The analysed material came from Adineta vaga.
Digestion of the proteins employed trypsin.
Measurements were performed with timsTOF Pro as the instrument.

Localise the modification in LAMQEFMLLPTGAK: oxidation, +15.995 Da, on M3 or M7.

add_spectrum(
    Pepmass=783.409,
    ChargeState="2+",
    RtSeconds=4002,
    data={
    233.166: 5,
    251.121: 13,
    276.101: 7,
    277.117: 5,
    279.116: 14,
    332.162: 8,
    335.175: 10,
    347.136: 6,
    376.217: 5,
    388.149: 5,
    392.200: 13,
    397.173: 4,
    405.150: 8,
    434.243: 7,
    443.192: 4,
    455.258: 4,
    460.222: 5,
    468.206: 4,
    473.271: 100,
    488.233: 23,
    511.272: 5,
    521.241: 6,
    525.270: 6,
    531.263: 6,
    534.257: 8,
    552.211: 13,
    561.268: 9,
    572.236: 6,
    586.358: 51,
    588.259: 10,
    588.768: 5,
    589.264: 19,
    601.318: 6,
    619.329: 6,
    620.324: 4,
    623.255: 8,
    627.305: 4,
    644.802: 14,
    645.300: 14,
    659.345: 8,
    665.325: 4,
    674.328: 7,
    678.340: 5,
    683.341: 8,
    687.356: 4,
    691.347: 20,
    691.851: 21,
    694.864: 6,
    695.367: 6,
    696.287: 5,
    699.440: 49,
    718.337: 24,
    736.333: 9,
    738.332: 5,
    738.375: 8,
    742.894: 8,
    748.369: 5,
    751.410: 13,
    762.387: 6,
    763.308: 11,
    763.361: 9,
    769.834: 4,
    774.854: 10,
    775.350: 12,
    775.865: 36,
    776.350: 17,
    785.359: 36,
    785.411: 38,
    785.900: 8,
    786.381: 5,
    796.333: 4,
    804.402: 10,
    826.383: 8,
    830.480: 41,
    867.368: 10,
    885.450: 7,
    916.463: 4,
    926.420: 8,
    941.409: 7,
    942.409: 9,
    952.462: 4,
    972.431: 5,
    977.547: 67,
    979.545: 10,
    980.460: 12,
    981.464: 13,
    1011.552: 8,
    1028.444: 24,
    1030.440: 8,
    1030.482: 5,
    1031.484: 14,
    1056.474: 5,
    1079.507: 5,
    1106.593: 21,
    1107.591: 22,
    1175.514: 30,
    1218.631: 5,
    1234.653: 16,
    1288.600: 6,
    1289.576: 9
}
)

M3 carries the modification: LAM[+15.9949]QEFMLLPTGAK. There is a fit between y8 at 830.480, y9 at 977.547 and y10 at 1106.593 and M3, and none between y8 at 830.480, y9 at 977.547 and y10 at 1106.593 and M7.

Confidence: 99%
Ions assigned: [(332.162, "b3"), (347.136, "internal AM[+15.9949]Q"), (376.217, "y4"), (392.200, "internal FML"), (443.192, "b4-NH3"), (455.258, "y5-H2O"), (460.222, "b4"), (473.271, "y5"), (521.241, "internal EFML"), (525.270, "b5-CH4SO"), (552.211, "internal M[+15.9949]QEF"), (561.268, "a5"), (572.236, "b5-NH3"), (586.358, "y6"), (589.264, "b5"), (659.345, "y12-CH4SO++"), (691.347, "y12++"), (691.851, "y12++ 13C"), (699.440, "y7"), (736.333, "b6"), (751.410, "p-CH4SO++"), (830.480, "y8"), (867.368, "b7"), (916.463, "b8-CH4SO"), (952.462, "a8"), (977.547, "y9"), (980.460, "b8"), (981.464, "b8 13C"), (1106.593, "y10"), (1107.591, "y10 13C"), (1234.653, "y11")]